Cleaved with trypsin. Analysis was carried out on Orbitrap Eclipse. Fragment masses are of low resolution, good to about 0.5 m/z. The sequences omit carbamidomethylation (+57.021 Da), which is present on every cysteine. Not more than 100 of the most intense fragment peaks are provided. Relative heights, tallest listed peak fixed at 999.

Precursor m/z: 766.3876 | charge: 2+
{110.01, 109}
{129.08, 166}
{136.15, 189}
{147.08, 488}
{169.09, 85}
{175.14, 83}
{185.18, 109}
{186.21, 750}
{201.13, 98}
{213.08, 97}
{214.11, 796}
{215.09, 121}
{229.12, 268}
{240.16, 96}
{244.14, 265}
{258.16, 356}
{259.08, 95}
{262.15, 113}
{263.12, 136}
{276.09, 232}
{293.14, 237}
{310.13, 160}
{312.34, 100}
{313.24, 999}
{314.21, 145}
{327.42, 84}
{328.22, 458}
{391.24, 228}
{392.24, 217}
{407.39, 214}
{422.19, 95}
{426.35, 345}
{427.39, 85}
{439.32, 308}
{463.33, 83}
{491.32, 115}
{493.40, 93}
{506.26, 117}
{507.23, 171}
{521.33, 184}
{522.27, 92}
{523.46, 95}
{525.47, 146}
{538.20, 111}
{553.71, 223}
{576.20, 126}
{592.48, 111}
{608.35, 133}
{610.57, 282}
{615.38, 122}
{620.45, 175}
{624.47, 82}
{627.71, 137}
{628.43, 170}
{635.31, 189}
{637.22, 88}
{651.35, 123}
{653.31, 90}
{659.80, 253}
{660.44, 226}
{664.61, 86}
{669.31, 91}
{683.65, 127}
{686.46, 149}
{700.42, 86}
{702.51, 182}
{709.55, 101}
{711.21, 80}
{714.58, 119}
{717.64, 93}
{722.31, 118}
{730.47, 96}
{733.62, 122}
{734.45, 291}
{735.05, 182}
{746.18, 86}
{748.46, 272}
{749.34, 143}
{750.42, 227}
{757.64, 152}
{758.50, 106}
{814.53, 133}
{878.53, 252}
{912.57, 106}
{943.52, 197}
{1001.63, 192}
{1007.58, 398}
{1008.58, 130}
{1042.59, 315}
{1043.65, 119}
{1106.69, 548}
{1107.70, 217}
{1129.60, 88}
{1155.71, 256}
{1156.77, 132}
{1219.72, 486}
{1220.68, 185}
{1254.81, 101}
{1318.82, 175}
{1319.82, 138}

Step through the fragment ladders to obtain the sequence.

Converting the precursor at m/z 766.3876 (2+) to neutral mass gives 1530.761 Da.

y fragments, read from the C-terminus, starting with one water and one proton (19.018):
y1 147.08: +128.06 = K/Q
y2 244.14: +97.06 = P
y3 391.24: +147.10 = maybe F, or M(+15.99)
y4 506.26: +115.02 = D
y5 635.31: +129.05 = E
y6 750.42: +115.11 = D
y7 878.53: +128.11 = K/Q
y8 1007.58: +129.05 = E
y9 1106.69: +99.11 = V
y10 1219.72: +113.03 = L/I
y11 1318.82: +99.10 = V
From the last y ion to the whole peptide (MH+): 212.95 = a gap that fits G + R, or N + V (order open)

b series, read from the N-terminus, beginning at a proton (1.007):
b2 214.11: +213.10 = a gap that fits G + R, or N + V (order open)
b3 313.24: +99.13 = V
b4 426.35: +113.11 = L/I
b5 525.47: +99.12 = V

Partial sequence: <gap 213.10>VLVE(K/Q)DED<gap 147.10>P(K/Q). Each L may be isoleucine.

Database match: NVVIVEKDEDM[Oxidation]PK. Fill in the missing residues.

213.10 Da is NV, whose residues add up to 213.111.
147.10 Da is M[Oxidation], whose residues add up to 147.035.
Total: 1530.760 Da calculated, 1530.761 Da from the precursor.

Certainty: 99%
Peak assignments:
- 147.08: y1
- 244.14: y2
- 391.24: y3
- 506.26: y4
- 635.31: y5
- 750.42: y6
- 878.53: y7
- 1007.58: y8
- 1106.69: y9
- 1219.72: y10
- 610.57: y10 2+
- 1318.82: y11
- 709.55: y12 2+
- 214.11: b2
- 313.24: b3
- 426.35: b4
- 525.47: b5
- 129.08: y1-H2O
- 186.21: a2
- 757.64: prec-H2O 2+
- 427.39: b4 iso1
- 1107.70: y9 iso1
- 1220.68: y10 iso1
- 1319.82: y11 iso1